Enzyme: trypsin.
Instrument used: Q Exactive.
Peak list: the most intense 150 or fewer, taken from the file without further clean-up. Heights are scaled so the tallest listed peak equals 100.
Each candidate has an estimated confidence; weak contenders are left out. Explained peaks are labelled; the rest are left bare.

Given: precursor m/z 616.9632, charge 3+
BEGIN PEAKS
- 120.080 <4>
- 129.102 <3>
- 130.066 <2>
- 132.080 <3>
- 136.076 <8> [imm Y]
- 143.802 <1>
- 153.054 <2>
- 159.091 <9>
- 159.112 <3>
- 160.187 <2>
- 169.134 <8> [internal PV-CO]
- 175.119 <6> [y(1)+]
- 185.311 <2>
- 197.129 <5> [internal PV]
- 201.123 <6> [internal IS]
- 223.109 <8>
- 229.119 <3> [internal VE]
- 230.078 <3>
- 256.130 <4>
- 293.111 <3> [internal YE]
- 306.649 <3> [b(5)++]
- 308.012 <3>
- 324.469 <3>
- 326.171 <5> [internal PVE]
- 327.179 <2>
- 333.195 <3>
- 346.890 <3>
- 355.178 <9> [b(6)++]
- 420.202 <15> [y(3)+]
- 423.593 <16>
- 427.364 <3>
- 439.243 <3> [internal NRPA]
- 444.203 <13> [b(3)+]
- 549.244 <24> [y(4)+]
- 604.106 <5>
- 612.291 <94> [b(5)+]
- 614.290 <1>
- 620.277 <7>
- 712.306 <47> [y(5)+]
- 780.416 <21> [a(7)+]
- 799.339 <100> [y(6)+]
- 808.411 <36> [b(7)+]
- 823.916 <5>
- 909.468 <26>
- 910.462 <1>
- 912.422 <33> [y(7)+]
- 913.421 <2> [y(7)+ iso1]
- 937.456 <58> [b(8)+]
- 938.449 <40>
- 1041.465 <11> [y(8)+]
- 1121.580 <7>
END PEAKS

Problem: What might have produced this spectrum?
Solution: (+42.01)-MNRPAPVEISYENMR
Chance of being right: 99%

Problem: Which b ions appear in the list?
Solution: b3, b5, b6, b7 and b8.